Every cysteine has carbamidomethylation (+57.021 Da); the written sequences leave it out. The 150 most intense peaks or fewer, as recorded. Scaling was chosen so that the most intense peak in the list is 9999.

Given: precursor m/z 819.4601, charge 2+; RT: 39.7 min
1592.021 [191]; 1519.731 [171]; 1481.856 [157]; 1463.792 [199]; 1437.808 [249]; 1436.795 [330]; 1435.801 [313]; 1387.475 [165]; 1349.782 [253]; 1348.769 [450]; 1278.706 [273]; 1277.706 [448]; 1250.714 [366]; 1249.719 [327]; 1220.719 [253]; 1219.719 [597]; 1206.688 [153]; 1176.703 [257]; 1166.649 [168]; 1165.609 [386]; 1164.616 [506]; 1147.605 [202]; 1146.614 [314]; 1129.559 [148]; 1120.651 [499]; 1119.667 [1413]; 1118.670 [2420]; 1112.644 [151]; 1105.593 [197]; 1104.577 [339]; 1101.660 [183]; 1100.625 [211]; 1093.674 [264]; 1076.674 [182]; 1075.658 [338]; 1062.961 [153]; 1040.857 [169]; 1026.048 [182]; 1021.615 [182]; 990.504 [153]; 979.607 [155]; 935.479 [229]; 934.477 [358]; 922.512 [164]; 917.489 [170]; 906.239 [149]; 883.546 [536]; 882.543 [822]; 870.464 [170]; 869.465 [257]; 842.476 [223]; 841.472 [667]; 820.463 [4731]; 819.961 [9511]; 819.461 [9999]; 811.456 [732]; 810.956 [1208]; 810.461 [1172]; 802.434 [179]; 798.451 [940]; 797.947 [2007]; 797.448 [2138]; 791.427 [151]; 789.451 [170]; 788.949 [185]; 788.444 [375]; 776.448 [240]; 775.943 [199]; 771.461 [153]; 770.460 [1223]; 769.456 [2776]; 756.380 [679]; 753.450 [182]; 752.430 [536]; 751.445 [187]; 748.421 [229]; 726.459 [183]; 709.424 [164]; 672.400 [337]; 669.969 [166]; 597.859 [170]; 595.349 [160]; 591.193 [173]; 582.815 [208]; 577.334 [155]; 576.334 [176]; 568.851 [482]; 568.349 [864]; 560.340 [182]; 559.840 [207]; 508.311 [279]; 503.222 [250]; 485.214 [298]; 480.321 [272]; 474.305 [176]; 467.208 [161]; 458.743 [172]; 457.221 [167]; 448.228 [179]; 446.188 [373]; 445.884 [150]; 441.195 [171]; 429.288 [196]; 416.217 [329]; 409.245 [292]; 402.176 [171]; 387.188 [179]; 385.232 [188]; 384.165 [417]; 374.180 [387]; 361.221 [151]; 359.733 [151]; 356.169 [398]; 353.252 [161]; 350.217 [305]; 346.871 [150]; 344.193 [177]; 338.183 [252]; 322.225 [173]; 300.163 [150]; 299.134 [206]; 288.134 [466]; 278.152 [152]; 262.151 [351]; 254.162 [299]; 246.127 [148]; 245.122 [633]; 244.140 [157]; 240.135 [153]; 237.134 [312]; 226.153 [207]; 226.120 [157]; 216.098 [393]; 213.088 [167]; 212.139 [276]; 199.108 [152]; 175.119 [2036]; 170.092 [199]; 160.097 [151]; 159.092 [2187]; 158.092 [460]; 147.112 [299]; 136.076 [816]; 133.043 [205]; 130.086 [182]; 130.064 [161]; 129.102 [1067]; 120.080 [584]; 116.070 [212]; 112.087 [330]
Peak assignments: y1+ +R at 175.119, y2+ +S at 262.151, y3+ +V at 361.221, y4+ +L at 474.305, y6+ +PT at 672.400, y7+ +P at 769.456, y7++ at 385.232, y8+ +L at 882.543, y10++ +PR at 568.349, b3+ +GGT at 216.098, b4+ +W at 402.176, b5+ +T at 503.222, b7+ +PR at 756.380, b8+ +L at 869.465, b11+ +PPT at 1164.616, b11++ at 582.815, b12+ +L at 1277.706, b14+ +VS at 1463.792, y1-NH3+ at 158.092, y2-H2O+ at 244.140, y2-NH3+ at 245.122, y3-NH3+ at 344.193, y7-H2O+ at 751.445, y7-NH3+ at 752.430, y9-NH3+ at 1021.615, y10-NH3+ at 1118.670, y10-NH3++ at 559.840, y11-NH3+ at 1219.719, b4-H2O+ at 384.165, b5-H2O+ at 485.214, b11-H2O+ at 1146.614, a4+ at 374.180, a8+ at 841.472, a14+ at 1435.801, parent-H2O++ at 810.461, parent++ at 819.461, int(TP) at 199.108, int(PR) at 254.162, int(TW) at 288.134, int(LPPT) at 409.245, int(PPTLV) at 508.311, int(PPTLVS) at 595.349, immonium R-NH3 at 112.087, immonium W at 159.092, immonium W 13C at 160.097, y2-NH3+ 13C at 246.127, y10-NH3++ 13C at 560.340, y10++ 13C at 568.851, y7+ 13C at 770.460, y7+ 13C2 at 771.461, parent-H2O++ 13C at 810.956, parent-H2O++ 13C2 at 811.456, parent++ 13C at 819.961, parent++ 13C2 at 820.463, a8+ 13C at 842.476, b8+ 13C at 870.464, y8+ 13C at 883.546, y10-NH3+ 13C at 1119.667, y11-NH3+ 13C at 1220.719, b12+ 13C at 1278.706, a14+ 13C at 1436.795, a14+ 13C2 at 1437.808
Best match: GGTWTPRLPPTLVSR
Certainty: very strong, 99%
PTMs: none
Neutral mass: 1636.906 Da

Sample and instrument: Sample details: run type: standard. These are HCD spectra. No biological sample was used; the peptides were synthesised.